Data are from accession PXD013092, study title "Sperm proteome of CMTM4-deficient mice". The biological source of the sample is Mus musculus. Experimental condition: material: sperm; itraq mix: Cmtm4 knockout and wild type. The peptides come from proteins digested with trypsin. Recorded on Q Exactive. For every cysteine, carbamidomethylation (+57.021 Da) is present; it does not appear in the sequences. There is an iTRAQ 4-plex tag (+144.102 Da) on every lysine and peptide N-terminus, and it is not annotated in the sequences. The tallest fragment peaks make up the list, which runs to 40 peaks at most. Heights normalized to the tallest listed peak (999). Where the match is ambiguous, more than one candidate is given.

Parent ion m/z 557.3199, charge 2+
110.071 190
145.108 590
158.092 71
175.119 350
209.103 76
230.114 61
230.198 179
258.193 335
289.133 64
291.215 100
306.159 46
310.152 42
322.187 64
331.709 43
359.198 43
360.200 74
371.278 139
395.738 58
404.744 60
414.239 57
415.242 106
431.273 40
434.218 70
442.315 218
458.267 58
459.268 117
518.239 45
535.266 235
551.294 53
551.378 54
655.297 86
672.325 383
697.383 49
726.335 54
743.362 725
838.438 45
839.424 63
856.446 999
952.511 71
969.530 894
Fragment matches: 175.12 is y1 +R, 306.16 is y2 +M, 434.22 is y3 +Q, 535.27 is y4 +T, 672.33 is y5 +H, 743.36 is y6 +A, 856.45 is y7 +I, 258.19 is b1 +I, 371.28 is b2 +I, 442.32 is b3 +A, 404.74 is b6++ +HTQ, 158.09 is y1-NH3, 289.13 is y2-NH3, 518.24 is y4-NH3, 655.30 is y5-NH3, 726.34 is y6-NH3, 838.44 is y7-H2O, 839.42 is y7-NH3, 331.71 is b5-H2O++, 395.74 is b6-H2O++, 230.20 is a1, 209.10 is internal AH, 230.11 is internal TQ, 310.15 is internal AHT, 322.19 is internal IAH, 110.07 is H immonium, 145.11 is whole tag
Ranked matches: {"IIAHTQMR": 0.99}
Modifications: only the fixed ones | Calculated monoisotopic mass: 1112.6246 Da | Mass error: +0.6 ppm | Share of listed intensity explained: 76% | Cleavages seen: 7 of 7 | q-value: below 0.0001 | Protein's organism: Mus musculus | Observed mass: 1112.625 Da | Stretches of unproven order: none